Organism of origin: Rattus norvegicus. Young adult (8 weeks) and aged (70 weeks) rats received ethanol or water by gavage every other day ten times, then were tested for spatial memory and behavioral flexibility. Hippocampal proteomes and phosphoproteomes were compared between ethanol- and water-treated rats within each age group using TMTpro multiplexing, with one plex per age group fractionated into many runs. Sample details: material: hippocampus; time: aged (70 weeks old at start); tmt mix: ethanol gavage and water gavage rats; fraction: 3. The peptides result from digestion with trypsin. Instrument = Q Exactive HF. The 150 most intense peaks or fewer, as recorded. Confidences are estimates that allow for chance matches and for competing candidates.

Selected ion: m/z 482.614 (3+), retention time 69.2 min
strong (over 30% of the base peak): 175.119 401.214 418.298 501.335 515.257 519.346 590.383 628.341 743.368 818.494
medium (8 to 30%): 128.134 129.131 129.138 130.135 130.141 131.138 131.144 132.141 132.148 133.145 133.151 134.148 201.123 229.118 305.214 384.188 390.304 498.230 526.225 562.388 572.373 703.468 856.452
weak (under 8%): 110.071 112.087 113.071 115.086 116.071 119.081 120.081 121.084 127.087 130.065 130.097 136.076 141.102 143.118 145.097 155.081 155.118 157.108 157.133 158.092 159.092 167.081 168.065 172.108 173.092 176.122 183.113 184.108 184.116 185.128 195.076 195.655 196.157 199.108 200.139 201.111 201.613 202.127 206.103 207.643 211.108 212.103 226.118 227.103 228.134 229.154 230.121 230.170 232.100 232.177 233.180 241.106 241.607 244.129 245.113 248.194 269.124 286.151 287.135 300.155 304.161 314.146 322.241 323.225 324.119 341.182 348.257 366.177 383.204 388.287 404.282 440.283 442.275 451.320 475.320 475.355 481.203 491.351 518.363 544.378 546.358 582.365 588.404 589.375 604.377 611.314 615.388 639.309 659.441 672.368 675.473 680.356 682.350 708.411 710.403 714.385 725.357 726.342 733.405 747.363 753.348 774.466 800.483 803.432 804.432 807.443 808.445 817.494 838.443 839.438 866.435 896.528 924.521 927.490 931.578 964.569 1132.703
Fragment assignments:
- 175.119: y1 +R
- 304.161: y2 +E
- 401.214: y3 +P
- 201.111: y3²⁺
- 515.257: y4 +N
- 628.341: y5 +L
- 743.368: y6 +D
- 856.452: y7 +L
- 927.490: y8 +A
- 418.298: b1 +(tmtpro)-I
- 519.346: b2 +T
- 590.383: b3 +A
- 703.468: b4 +L
- 818.494: b5 +D
- 931.578: b6 +L
- 157.108: y1-H2O
- 158.092: y1-NH3
- 286.151: y2-H2O
- 287.135: y2-NH3
- 383.204: y3-H2O
- 384.188: y3-NH3
- 498.230: y4-NH3
- 611.314: y5-NH3
- 725.357: y6-H2O
- 726.342: y6-NH3
- 838.443: y7-H2O
- 501.335: b2-H2O
- 572.373: b3-H2O
- 800.483: b5-H2O
- 390.304: a1
- 491.351: a2
- 562.388: a3
- 675.473: a4
- 145.097: internal TA-CO
- 155.081: internal TA-H2O
- 157.133: internal AL-CO
- 173.092: internal TA
- 184.108: internal NP-CO
- 185.128: internal AL
- 199.108: internal PE-CO
- 200.139: internal LN-CO
- 201.123: internal LD-CO
- 212.103: internal NP
- 227.103: internal PE
- 228.134: internal LN
- 229.118: internal LD
- 300.155: internal ALD
- 112.087: imm. R-NH3
- 305.214: whole tag
- 128.134: reporter
- 129.131: reporter
- 129.138: reporter
- 130.135: reporter
- 130.141: reporter
- 131.138: reporter
- 131.144: reporter
- 132.141: reporter
- 132.148: reporter
- 133.145: reporter
- 133.151: reporter
- 134.148: reporter
- 176.122: y1+i
- 201.613: y3²⁺+i
- 202.127: internal LD-CO+i
- 230.121: internal LD+i
Top hit: (tmtpro)-ITALDLNPER
Confidence: 0.99
Elemental formula: C57[13C]7H109N15[15N]2O20
Matched intensity: 85%
Measured neutral mass: 1444.820 Da
Residues the ladder does not order: none